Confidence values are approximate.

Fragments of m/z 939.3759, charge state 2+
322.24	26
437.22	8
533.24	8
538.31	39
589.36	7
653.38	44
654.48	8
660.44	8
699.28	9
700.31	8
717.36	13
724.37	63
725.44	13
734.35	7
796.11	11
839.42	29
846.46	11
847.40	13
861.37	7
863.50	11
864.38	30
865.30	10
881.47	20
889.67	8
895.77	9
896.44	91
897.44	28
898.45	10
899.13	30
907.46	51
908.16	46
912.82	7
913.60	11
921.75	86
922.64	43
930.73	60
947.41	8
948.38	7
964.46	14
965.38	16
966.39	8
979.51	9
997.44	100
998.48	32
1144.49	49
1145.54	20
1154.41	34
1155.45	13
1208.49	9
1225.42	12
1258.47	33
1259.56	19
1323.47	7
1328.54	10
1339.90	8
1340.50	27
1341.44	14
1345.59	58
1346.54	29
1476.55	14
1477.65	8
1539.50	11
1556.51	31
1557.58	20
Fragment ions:
322.24,y2
437.22,y3
538.31,y4
653.38,y5
724.37,y6
839.42,y7
896.44,y8
997.44,y9
1144.49,y10
1258.47,y11
1345.59,y12
1476.55,y13
796.11,y14++
861.37,y15++
533.24,b5
734.35,b7
881.47,b8
1154.41,b11
1225.42,b12
1340.50,b13
1556.51,b15
979.51,y9-H2O
1328.54,y12-NH3
717.36,b7-NH3
863.50,b8-H2O
864.38,b8-NH3
964.46,b9-H2O
965.38,b9-NH3
1208.49,b12-NH3
1323.47,b13-NH3
930.73,p-H2O++
654.48,y5 isotope
725.44,y6 isotope
865.30,b8-NH3 isotope
897.44,y8 isotope
966.39,b9-NH3 isotope
998.48,y9 isotope
1145.54,y10 isotope
1155.45,b11 isotope
1259.56,y11 isotope
1341.44,b13 isotope
1346.54,y12 isotope
1477.65,y13 isotope
1557.58,b15 isotope
Ranked matches:
1) VGMNMSNFTGDADTDM(+15.99)R, probability 99%
Mods: oxidation on M16; Molecular formula: C73H116N22O30S3; Error: -0.9 ppm; Bond coverage: 14 of 16; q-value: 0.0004; Order not shown by the fragments: V1-G2, M16-R17

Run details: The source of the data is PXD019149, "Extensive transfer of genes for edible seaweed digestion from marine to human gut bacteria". Sample origin: Bacteroides thetaiotaomicron. Experimental condition: strain: 3731. Peptides were generated by digestion with trypsin. Run on LTQ Orbitrap Classic, fragmented with CID. Expect fragment mass errors of up to 0.5 m/z.